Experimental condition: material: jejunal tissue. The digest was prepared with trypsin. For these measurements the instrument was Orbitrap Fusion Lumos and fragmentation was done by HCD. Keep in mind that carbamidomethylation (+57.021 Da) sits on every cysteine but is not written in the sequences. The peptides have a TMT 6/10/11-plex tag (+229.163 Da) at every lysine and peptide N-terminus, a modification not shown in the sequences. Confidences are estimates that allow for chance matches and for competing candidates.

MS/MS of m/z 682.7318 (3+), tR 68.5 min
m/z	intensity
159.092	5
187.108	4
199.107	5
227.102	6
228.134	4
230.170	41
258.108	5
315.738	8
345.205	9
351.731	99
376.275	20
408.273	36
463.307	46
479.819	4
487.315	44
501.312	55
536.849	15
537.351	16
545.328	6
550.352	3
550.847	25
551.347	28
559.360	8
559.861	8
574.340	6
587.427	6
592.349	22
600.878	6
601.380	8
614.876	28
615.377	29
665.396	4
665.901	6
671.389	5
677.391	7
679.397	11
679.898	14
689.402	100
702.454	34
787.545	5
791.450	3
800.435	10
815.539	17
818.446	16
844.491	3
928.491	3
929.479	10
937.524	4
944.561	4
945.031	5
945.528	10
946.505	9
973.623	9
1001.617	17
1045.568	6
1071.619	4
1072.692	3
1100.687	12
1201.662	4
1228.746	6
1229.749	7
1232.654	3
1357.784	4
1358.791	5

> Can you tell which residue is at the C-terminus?
Lysine (K).

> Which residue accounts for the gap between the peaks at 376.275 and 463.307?
Taking the difference yields 87.032, in agreement with serine (S), residue mass 87.032.

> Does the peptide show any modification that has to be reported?
No reportable modification.

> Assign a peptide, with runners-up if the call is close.
KDIWVQEPESK, very strong

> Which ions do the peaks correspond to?
  159.092 imm W
  199.107 internal-EP-CO
  227.102 internal-EP
  228.134 internal-VQ
  230.170 cleaved tag
  258.108 internal-QE
  345.205 y4++
  351.731 b2++
  376.275 y1
  408.273 b3++
  463.307 y2
  501.312 b4++
  550.847 b5++
  551.347 b5++ 13C
  574.340 y3-H2O
  587.427 b1
  592.349 y3
  614.876 b6++
  615.377 b6++ 13C
  671.389 y4-H2O
  679.397 b7++
  679.898 b7++ 13C
  689.402 y4
  702.454 b2
  787.545 a3
  800.435 y5-H2O
  815.539 b3
  818.446 y5
  928.491 y6-H2O
  929.479 y6-NH3
  946.505 y6
  973.623 a4
  1001.617 b4
  1045.568 y7
  1072.692 a5
  1100.687 b5
  1228.746 b6
  1229.749 b6 13C
  1357.784 b7
  1358.791 b7 13C

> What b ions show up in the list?
b1, b2, b3, b4, b5, b6 and b7.

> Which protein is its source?
Amine oxidase [flavin-containing] A (Maoa, Q64133), residues 469 to 479.